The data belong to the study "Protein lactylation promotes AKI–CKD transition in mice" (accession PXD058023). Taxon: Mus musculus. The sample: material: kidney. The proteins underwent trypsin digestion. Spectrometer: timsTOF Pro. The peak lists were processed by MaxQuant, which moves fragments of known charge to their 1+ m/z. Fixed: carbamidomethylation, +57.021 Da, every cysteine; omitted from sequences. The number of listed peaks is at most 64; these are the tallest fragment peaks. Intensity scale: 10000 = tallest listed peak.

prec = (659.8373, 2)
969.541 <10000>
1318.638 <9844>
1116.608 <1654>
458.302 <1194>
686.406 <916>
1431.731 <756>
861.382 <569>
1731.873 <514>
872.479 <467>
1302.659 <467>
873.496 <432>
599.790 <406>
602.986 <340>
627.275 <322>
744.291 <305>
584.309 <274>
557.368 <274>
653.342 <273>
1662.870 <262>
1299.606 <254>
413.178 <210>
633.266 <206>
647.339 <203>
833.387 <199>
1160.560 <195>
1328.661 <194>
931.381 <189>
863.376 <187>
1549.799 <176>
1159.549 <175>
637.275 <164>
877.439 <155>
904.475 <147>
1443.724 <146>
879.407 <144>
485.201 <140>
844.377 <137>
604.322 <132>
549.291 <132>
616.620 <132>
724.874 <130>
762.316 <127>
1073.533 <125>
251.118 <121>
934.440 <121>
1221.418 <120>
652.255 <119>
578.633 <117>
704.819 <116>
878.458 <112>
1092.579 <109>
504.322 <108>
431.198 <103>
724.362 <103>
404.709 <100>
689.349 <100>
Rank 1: DSFPWEVPK(hib)K (confidence 0.75) or DSFPWEVPKK(hib) (confidence 0.15)
Positional isomers that this scan does not fully resolve.
Species: Mus musculus
Ion assignments for the leading candidate: 458.302 y3, 557.368 y4, 633.266 b5, 686.406 y5, 744.291 b6-H2O, 762.316 b6, 833.387 a7, 861.382 b7, 872.479 y6, 969.541 y7, 1116.608 y8